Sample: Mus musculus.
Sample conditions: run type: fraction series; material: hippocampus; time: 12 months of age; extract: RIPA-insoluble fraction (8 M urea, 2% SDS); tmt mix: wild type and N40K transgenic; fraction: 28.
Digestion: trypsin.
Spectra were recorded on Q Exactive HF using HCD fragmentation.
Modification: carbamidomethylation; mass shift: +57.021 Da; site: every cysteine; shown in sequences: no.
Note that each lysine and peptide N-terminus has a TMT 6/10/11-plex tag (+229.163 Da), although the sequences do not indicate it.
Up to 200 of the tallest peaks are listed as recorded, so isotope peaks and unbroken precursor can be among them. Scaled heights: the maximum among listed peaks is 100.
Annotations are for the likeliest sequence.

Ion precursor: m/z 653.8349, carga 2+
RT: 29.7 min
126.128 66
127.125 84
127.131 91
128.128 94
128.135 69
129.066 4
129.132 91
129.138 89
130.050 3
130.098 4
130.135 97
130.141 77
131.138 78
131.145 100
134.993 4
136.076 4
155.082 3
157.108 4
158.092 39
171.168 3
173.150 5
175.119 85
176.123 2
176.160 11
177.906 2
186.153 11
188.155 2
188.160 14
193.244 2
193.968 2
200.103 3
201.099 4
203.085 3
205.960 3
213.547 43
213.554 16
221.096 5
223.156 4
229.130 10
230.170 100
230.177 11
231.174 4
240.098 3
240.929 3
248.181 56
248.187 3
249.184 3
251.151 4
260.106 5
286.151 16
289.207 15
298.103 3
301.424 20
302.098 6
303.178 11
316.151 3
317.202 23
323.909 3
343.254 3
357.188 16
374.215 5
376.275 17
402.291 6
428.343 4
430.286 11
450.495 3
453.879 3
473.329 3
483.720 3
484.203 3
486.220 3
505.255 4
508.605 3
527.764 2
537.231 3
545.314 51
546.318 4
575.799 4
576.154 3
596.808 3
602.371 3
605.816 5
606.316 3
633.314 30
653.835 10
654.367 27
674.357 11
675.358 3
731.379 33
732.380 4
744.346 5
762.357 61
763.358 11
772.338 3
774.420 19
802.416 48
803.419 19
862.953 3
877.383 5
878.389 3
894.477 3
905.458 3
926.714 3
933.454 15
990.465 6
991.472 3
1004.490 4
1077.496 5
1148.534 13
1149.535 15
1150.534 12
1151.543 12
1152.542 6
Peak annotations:
175.119,y1
303.178,y3
374.215,y4
505.255,y5
633.314,y7
762.357,y8
877.383,y9
990.465,y10
317.202,b1
430.286,b2
545.314,b3
674.357,b4
731.379,b5
802.416,b6
933.454,b7
1004.490,b8
157.108,y1-H2O
158.092,y1-NH3
229.130,y2-NH3
286.151,y3-NH3
357.188,y4-NH3
744.346,y8-H2O
289.207,a1
402.291,a2
774.420,a6
905.458,a7
653.835,prec^2
129.066,internal-GA
200.103,internal-AGA
203.085,internal-AM
260.106,internal-GAM
302.098,internal-DEG
230.170,whole tag
126.128,tag reporter
127.125,tag reporter
127.131,tag reporter
128.128,tag reporter
128.135,tag reporter
129.132,tag reporter
129.138,tag reporter
130.135,tag reporter
130.141,tag reporter
131.138,tag reporter
131.145,tag reporter
176.123,y1 iso1
231.174,whole tag iso1
546.318,b3 iso1
675.358,b4 iso1
732.380,b5 iso1
763.358,y8 iso1
803.419,b6 iso1
878.389,y9 iso1
991.472,y10 iso1
Putative peptide: SLDEGAMAGAR
ID confidence: 99%
Elemental formula: C50[13C]4H92N15[15N]O19S
Error: +0.2 ppm
Share of listed intensity explained: 79%
Bond coverage: 9 of 10
Protein: IQ motif and SEC7 domain-containing protein 2 (Iqsec2, Q5DU25)
Protein positions: 402-412
Taxon: Mus musculus
Measured neutral mass: 1305.655 Da
Termini: one end was not made by the enzyme
Order taken from the database: G9-A10